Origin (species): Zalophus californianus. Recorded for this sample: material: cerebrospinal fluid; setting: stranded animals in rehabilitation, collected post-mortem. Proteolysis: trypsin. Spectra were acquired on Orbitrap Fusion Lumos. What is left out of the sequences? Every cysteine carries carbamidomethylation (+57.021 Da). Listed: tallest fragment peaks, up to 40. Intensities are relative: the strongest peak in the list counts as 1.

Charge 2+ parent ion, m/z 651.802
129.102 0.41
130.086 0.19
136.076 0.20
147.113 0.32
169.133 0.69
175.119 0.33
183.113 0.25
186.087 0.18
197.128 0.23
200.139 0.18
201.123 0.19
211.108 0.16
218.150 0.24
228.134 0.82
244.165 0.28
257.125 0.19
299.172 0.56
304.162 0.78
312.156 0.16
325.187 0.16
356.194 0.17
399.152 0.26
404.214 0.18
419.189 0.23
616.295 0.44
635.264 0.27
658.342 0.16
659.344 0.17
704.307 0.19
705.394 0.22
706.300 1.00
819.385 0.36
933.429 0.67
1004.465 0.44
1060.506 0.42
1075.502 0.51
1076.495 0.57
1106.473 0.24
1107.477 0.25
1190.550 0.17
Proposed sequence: PVDNFNPDADAK
Confidence in the match: 0.99
Alternative assignments: none
Formula: C56H83N15O21; Share of listed intensity explained: 30%; Species: Zalophus californianus; Observed mass: 1301.589 Da; Stretches of unproven order: P1-V2, N4-N6, P7-D8, A9-D10
Peaks accounted for: 147.11 (y1 +K) | 218.15 (y2 +A) | 404.21 (y4 +AD) | 616.30 (y6 +PD) | 1106.47 (y10) | 197.13 (b2 +PV) | 312.16 (b3 +D) | 129.10 (y1-H2O) | 130.09 (y1-NH3) | 200.14 (y2-H2O) | 201.12 (y2-NH3) | 169.13 (a2) | 399.15 (internal PDAD) | 1107.48 (y10 M+1)